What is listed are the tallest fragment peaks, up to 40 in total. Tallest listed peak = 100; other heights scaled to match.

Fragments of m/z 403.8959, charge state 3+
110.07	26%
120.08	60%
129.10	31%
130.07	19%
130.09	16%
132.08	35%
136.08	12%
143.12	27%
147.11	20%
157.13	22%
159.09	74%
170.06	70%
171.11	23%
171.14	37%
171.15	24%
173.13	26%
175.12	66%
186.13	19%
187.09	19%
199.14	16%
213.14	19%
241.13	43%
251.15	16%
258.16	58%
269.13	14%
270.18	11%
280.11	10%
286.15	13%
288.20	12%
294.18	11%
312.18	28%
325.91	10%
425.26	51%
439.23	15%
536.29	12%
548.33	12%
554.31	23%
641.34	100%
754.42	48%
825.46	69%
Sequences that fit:
* WVVALSELHR 0.99
Modified residues: none
Elemental formula: C56H88N16O14
Error: -0.6 ppm
Bond coverage: 8 of 9
Measured neutral mass: 1208.666 Da
Residues the ladder does not order: W1-V2
Matched peaks: 110.07 imm H; 143.12 int(VA-CO); 159.09 imm W; 171.11 int(VA); 171.15 int(VV-CO); 175.12 y1; 199.14 int(VV); 213.14 y3++; 258.16 a2; 270.18 int(VVA); 286.15 b2; 312.18 y2; 425.26 y3; 536.29 y4-H2O; 554.31 y4; 641.34 y5; 754.42 y6; 825.46 y7

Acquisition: Species listed for the study: Spodoptera frugiperda and Trichoplusia ni. Conditions of this sample: strain: Sf21; material: cells; extract: tryptic peptides, high pH reversed-phase prefractionated; method: MaxQuant Andromeda peak list, HCD FTMS. Digestion of the proteins employed trypsin. Multiply charged fragments may be listed at their singly charged m/z, since the data were charge-deconvoluted.